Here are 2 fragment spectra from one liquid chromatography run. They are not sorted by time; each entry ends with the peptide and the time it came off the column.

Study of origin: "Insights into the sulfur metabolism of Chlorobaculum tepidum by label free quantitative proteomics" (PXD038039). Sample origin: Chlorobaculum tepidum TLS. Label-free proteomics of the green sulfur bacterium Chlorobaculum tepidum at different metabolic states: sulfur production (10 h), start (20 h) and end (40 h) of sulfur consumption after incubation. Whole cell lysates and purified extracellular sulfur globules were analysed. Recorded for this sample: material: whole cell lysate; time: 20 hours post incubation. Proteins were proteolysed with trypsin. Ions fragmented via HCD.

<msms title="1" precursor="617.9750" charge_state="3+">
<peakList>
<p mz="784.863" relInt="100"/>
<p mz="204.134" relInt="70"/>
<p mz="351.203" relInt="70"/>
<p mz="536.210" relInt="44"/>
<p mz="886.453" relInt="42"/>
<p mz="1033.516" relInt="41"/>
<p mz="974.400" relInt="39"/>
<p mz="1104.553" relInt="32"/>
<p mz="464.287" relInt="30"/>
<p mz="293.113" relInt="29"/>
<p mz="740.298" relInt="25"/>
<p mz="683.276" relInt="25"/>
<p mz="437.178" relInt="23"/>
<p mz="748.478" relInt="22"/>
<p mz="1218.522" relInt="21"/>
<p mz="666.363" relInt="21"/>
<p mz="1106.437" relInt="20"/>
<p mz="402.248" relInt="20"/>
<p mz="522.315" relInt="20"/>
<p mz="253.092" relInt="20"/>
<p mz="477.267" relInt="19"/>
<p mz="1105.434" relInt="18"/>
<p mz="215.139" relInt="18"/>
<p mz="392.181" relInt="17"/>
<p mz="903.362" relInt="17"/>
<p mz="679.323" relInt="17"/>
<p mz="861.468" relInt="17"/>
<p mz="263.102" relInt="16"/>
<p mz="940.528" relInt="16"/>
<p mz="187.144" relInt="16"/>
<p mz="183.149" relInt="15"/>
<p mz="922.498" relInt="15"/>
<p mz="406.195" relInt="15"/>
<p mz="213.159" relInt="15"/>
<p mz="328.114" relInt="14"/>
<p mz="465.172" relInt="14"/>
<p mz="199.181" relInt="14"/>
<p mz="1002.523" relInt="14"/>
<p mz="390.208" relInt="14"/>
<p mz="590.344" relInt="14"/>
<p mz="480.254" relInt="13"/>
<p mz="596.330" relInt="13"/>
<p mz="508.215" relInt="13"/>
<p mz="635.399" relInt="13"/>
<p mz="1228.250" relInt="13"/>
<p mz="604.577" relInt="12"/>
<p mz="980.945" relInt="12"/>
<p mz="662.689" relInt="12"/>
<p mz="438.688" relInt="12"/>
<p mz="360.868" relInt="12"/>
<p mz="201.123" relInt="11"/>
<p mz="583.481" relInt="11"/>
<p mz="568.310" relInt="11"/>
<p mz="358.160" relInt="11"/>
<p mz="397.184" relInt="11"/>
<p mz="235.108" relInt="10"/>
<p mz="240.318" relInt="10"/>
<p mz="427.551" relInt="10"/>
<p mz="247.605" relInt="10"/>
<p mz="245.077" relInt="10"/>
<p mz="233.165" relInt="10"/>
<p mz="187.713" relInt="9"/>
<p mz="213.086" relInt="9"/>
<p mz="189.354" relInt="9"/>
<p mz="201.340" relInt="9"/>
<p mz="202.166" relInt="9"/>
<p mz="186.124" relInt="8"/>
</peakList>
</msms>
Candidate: LGIPDDHAFGYAMLFGK
Confidence in the match: secure, 99%
Assigned peaks:
y2+	204.134
y3+	351.203
y4+	464.287
y6+	666.363
y8+	886.453
y9+	1033.516
y10+	1104.553
y14++	784.863
y2-H2O+	186.124
internal PDD	328.114
internal PDDH	465.172
internal PDDHA	536.210
internal PDDHAF	683.276
Elution time: 162.8 minutes

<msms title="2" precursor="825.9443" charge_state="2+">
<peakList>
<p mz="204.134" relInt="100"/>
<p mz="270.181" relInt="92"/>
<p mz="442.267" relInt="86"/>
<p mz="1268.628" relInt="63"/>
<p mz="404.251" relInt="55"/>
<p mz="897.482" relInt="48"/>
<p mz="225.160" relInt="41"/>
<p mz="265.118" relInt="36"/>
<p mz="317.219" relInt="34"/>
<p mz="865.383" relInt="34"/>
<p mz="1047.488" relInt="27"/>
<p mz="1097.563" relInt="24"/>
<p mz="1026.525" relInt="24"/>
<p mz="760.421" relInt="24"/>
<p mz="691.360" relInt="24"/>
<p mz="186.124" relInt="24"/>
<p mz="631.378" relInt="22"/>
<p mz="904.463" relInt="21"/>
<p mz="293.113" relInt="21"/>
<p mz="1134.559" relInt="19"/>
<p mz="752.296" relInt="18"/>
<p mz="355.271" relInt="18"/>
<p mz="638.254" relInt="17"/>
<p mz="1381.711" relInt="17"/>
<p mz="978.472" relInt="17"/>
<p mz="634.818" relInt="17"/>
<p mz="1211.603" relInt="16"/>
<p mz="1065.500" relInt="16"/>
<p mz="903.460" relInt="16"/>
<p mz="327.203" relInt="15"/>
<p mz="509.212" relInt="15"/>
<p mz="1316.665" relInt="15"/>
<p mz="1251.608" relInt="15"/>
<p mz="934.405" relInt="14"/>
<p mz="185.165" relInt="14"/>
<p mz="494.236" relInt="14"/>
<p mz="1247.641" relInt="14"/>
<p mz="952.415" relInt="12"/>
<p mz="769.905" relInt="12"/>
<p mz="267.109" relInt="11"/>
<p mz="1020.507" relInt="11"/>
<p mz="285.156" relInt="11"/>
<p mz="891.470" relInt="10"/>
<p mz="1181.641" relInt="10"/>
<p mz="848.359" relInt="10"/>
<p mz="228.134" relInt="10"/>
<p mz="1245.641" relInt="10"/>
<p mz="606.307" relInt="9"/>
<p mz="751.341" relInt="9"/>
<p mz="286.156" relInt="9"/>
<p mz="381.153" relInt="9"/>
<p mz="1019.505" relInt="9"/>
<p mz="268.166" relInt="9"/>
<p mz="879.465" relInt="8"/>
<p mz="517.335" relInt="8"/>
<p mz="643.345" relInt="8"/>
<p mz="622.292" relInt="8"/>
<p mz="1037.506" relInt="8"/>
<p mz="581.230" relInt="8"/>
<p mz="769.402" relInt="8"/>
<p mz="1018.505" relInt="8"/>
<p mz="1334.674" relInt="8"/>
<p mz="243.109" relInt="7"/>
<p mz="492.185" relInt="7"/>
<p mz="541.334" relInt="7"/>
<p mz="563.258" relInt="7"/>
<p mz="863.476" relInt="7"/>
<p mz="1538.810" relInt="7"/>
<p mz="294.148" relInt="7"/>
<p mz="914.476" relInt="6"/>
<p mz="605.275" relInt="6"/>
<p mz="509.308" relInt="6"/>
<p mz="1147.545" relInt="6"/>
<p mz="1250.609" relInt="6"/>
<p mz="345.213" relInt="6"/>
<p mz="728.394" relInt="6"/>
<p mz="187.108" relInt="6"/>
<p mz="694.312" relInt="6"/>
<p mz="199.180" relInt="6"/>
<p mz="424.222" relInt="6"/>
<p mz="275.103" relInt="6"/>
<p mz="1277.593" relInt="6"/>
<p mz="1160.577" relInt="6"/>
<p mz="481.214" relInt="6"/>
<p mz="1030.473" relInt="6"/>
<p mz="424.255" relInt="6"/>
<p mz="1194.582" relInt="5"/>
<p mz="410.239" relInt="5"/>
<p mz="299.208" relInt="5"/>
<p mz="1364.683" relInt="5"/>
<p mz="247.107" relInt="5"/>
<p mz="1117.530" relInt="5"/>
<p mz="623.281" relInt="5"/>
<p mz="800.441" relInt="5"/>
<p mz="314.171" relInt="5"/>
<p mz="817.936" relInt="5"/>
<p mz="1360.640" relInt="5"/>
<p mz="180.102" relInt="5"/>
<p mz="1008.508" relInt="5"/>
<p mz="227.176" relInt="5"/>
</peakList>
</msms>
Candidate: IGVIGNAEHENISLGK
Confidence in the match: secure, 99%
Assigned peaks:
y2+	204.134
y3+	317.219
y4+	404.251
y5+	517.335
y6+	631.378
y7+	760.421
y8+	897.482
y9+	1026.525
y10+	1097.563
y11+	1211.603
y11++	606.307
y12+	1268.628
y12++	634.818
y13+	1381.711
y13++	691.360
y15++	769.402
b3+	270.181
b9+	891.470
b10+	1020.507
b11+	1134.559
b12+	1247.641
b13+	1334.674
y2-H2O+	186.124
y2-NH3+	187.108
y3-H2O+	299.208
y8-H2O+	879.465
y9-H2O+	1008.508
y11-NH3+	1194.582
y12-H2O+	1250.609
y12-NH3+	1251.608
y13-NH3+	1364.683
b11-NH3+	1117.530
b13-H2O+	1316.665
a9+	863.476
internal NI	228.134
internal GNA	243.109
internal EH	267.109
internal IGN	285.156
internal GVIG	327.203
internal HEN	381.153
internal HENI	494.236
y15++ iso1	769.905
Elution time: 104.9 minutes